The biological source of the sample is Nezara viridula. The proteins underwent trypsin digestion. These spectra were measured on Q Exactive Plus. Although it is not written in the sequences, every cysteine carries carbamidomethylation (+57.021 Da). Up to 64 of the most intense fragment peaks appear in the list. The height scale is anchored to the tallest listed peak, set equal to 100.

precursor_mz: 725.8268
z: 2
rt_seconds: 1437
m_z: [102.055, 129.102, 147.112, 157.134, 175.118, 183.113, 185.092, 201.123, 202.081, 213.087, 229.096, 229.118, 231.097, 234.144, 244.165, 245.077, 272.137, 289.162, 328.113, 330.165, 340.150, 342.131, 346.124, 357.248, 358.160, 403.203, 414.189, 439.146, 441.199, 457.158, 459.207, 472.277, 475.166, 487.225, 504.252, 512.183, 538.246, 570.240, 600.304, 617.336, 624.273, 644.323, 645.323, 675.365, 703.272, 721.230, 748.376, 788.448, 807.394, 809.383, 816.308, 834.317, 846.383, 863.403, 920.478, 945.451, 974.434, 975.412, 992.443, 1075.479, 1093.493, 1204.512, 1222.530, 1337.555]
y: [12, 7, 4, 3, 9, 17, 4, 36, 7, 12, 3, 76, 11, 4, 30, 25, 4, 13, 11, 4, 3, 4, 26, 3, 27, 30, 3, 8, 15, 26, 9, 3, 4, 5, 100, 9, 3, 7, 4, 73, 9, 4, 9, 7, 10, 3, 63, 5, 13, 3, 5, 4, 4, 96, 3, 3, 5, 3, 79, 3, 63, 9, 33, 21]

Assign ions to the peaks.
504.252 y4 | 863.403 y7 | 992.443 y8 | 229.118 b2 | 617.336 y5 | 748.376 y6 | 1093.493 y9 | 201.123 a2 | 1222.530 y10 | 403.203 y3 | 358.160 b3 | 346.124 int. DET | 245.077 int. DE | 1337.555 y11 | 441.199 b4-H2O | 289.162 y2 | 213.087 int. ET-H2O | 102.055 E immonium | 231.097 int. ET | 328.113 int. DET-H2O | 703.272 b6 | 175.118 y1 | 459.207 b4 | 570.240 b5-H2O | 974.434 y8-H2O | 816.308 b7-H2O | 487.225 y4-NH3 | 846.383 y7-NH3 | 272.137 y2-NH3 | 475.166 int. DETE | 330.165 a3 | 600.304 y5-NH3 | 834.317 b7 | 975.412 y8-NH3 | 340.150 b3-H2O | 538.246 y9-H2O 2+ | 1075.479 y9-H2O

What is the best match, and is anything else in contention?
1. LDETEDMLTNNR, 99%

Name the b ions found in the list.
b2, b3, b4, b6 and b7.

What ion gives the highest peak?
The ion y4 gives the peak at m/z 504.252; it corresponds to the last 4 residues (TNNR), charge 1+.

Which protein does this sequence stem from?
Complex I-49kD (NEZAVI_LOCUS13518, A0A9P0MVN5), residues 259 to 270.